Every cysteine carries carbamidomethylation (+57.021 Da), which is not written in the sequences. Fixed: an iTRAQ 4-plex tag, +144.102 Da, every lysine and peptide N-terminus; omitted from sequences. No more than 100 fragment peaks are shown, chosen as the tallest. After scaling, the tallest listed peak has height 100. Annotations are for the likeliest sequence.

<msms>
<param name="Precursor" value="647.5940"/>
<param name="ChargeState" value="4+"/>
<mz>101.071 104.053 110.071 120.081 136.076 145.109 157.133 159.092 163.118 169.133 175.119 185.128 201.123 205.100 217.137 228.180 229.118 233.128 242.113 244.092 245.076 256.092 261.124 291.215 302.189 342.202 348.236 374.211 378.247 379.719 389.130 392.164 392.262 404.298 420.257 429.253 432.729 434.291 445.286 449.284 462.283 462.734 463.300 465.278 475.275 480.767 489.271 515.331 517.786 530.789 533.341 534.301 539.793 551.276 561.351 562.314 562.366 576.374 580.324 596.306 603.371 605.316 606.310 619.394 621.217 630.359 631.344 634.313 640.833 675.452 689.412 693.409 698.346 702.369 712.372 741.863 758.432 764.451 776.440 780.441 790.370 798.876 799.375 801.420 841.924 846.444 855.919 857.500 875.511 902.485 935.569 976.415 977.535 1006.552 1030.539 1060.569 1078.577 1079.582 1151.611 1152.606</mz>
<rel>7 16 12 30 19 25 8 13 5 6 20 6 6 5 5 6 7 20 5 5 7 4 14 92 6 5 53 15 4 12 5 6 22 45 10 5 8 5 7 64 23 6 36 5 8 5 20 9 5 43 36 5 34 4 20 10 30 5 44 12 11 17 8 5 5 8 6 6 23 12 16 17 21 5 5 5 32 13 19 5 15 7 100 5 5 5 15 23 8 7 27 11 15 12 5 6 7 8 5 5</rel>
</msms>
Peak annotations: 104.053 is immonium M | 145.109 is intact tag | 157.133 is int. LA-CO | 185.128 is int. LA | 201.123 is int. DL-CO | 229.118 is int. DL | 291.215 is y1 | 302.189 is b3^2 | 342.202 is int. DLL | 348.236 is y2 | 374.211 is y6-NH3^2 | 389.130 is int. ADSD | 429.253 is int. LALM | 432.729 is b5^2 | 449.284 is y3 | 489.271 is b6^2 | 530.789 is b7-H2O^2 | 539.793 is b7^2 | 562.314 is y4-H2O | 580.324 is y4 | 596.306 is b8-H2O^2 | 603.371 is b3 | 605.316 is b8^2 | 640.833 is b9^2 | 693.409 is y5 | 698.346 is b10^2 | 741.863 is b11^2 | 764.451 is y6 | 790.370 is b12-H2O^2 | 799.375 is b12^2 | 846.444 is b5-H2O | 855.919 is b13^2 | 977.535 is b6 | 1060.569 is b7-H2O | 1078.577 is b7 | 1079.582 is b7+i
What it could be:
1. KADCTITMADSDLLALMTGK - 0.99
Modified residues: only the fixed ones
Chemical formula: C101[13C]9H191N26[15N]3O35S3
Mass error: +1.4 ppm
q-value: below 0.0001
Source protein: Sterol carrier protein 2 (Scp2, P32020)
Position in protein: 492-511
Organism: Mus musculus

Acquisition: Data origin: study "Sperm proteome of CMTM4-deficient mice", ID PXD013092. Organism of origin: Mus musculus. Recorded for this sample: material: sperm; itraq mix: Cmtm4 knockout and wild type. enzyme=trypsin. Acquisition was done on Q Exactive.